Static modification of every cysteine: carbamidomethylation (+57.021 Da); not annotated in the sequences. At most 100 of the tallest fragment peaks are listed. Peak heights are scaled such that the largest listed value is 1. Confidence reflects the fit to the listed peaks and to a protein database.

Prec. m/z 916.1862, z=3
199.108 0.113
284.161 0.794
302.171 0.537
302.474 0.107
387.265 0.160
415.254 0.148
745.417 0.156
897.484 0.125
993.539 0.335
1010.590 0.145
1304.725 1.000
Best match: TSLIPVATQVAFTIPTIFTGAVLTER
How sure: 60%
Observed mass: 2745.537 Da
Fragment assignments: 745.417 = y7 | 993.539 = y9 | 1304.725 = y12 | 302.171 = b3 | 415.254 = b4 | 1010.590 = b10 | 284.161 = b3-H2O | 199.108 = internal PT

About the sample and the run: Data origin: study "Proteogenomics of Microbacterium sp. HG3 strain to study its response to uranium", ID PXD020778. This one is from Microbacterium sp. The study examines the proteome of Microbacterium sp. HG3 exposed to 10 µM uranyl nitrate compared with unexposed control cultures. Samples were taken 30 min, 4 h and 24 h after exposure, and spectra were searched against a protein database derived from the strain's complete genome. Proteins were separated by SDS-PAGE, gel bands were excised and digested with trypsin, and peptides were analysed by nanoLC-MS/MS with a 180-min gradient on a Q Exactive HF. Sample conditions: strain: HG3. Peptides were generated by digestion with trypsin. Tandem mass spectra were obtained on Q Exactive HF.